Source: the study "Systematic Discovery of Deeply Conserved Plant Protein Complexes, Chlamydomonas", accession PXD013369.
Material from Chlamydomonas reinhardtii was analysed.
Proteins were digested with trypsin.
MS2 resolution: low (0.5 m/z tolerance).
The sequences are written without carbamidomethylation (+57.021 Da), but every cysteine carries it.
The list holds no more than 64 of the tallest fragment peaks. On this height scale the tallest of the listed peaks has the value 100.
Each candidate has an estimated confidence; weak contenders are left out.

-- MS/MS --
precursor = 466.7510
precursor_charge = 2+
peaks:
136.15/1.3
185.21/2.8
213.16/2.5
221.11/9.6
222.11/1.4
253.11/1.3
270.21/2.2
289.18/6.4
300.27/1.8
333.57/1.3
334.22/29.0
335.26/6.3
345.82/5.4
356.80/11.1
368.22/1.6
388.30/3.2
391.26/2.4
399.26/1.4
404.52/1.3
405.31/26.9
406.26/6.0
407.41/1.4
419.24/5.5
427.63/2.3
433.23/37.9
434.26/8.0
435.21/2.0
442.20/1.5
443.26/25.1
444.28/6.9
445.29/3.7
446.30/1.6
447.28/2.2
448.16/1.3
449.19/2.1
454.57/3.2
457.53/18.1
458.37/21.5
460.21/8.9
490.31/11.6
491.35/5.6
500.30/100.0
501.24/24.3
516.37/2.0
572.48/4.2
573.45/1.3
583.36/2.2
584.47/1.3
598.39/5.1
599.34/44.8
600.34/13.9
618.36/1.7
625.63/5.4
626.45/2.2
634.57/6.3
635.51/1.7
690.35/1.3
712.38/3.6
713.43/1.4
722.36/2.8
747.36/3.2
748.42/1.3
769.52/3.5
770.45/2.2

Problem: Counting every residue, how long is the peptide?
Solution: 9 residues in total.

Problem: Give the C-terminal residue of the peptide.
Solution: Arginine [R].

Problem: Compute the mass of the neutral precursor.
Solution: Taking the proton mass 1.00728 off the m/z and then multiplying by 2 gives 931.487 Da.

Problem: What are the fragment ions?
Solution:
221.11: b2
334.22: b3
356.80: y7++
405.31: a4
433.23: b4
434.26: b4 iso1
443.26: y4
444.28: y4 iso1
457.53: precursor-H2O++
490.31: b5
500.30: y5
501.24: y5 iso1
599.34: y6
600.34: y6 iso1
712.38: y7
713.43: y7 iso1
769.52: y8
770.45: y8 iso1

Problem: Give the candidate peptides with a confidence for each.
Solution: YGLVGPNGR, 0.99

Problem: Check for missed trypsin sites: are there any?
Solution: None.

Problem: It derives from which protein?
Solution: ABC transporter domain-containing protein (CHLRE_01g034950v5, A0A2K3E754), residues 211 to 219.

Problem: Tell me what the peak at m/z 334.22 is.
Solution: The signal at m/z 334.22 corresponds to b3, namely the first 3 residues (YGL), charge 1+.